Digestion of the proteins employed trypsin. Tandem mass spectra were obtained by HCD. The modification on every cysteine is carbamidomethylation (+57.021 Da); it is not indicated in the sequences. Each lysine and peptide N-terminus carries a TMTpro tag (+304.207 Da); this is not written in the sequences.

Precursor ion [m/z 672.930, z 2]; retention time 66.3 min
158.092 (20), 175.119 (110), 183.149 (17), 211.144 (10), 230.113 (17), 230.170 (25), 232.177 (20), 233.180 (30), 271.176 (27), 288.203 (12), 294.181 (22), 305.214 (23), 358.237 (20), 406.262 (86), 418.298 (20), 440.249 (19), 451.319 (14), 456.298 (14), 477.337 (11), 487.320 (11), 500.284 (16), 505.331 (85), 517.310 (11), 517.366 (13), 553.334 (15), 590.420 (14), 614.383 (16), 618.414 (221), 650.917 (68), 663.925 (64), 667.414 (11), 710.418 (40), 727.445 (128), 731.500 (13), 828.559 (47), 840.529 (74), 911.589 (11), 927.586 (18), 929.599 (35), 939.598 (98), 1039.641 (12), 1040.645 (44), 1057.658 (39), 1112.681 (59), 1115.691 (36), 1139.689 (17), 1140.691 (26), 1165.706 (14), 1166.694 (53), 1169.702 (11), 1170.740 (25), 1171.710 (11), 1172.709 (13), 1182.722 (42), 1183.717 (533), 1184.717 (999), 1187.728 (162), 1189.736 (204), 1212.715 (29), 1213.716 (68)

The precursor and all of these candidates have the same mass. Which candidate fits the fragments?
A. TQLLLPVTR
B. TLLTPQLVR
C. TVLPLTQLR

Pick C, TVLPLTQLR.

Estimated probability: 0.99
Peaks accounted for: b3 = 618.41; y6 = 727.45; y1 = 175.12; y8 = 939.60; b1 = 406.26; b2 = 505.33; y7 = 840.53; p-H2O++ = 663.93; b5 = 828.56; y6-NH3 = 710.42; b7 = 1057.66; b6 = 929.60; y2-NH3 = 271.18; b8 = 1170.74; whole tag = 305.21; y1-NH3 = 158.09; internal PLTQ = 440.25; y4-NH3 = 500.28; internal PLTQL = 553.33; a3 = 590.42; y2 = 288.20; b7-H2O = 1039.64; b2-H2O = 487.32; a2 = 477.34; y4 = 517.31; b6-H2O = 911.59